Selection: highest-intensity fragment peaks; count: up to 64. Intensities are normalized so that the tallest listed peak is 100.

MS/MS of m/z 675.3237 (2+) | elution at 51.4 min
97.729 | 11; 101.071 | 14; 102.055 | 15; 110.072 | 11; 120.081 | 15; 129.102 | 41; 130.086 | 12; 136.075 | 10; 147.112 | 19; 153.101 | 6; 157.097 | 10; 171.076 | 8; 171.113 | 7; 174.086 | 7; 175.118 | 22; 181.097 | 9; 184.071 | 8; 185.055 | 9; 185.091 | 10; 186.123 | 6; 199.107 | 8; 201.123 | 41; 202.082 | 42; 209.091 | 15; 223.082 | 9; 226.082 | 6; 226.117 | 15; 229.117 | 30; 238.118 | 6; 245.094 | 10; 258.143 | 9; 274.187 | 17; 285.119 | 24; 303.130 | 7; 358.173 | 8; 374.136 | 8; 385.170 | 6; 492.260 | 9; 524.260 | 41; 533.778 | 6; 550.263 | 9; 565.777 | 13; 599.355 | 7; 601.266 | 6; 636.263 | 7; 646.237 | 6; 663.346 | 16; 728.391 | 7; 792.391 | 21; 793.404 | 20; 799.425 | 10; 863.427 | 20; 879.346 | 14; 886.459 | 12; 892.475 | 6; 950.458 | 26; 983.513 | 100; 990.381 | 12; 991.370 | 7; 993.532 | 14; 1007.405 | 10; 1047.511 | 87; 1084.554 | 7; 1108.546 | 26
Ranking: {"NSTPSAELM(+15.99)EVR": "confident, 99%"}
Calculated mass: 1348.6293 Da; Precursor mass error: +2.6 ppm; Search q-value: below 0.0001; Protein: Neurobeachin (Nbea, Q9EPN1); Location: 844-855; Organism: Mus musculus; Order not shown by the fragments: N1-S2, M9-E10
Peak assignments:
102.055 imm(E)
174.086 a2
175.118 y1
184.071 b2-H2O
185.055 b2-NH3
202.082 b2
274.187 y2
285.119 b3-H2O
303.130 b3
385.170 PSAE internal
492.260 y9-CH4SO++
524.260 y9++
550.263 y4
565.777 y10-H2O++
663.346 y5
728.391 y6-CH4SO
792.391 y6
799.425 y7-CH4SO
863.427 y7
886.459 y8-CH4SO
950.458 y8
983.513 y9-CH4SO
1047.511 y9
1084.554 y10-CH4SO

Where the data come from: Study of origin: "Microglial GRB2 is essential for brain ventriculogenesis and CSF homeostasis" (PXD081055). Sample from Mus musculus. Recorded for this sample: material: whole brain; genotype: wild type (Grb2 fl/fl control). The protease used was trypsin. Spectra from Q Exactive Plus, fragmentation method HCD.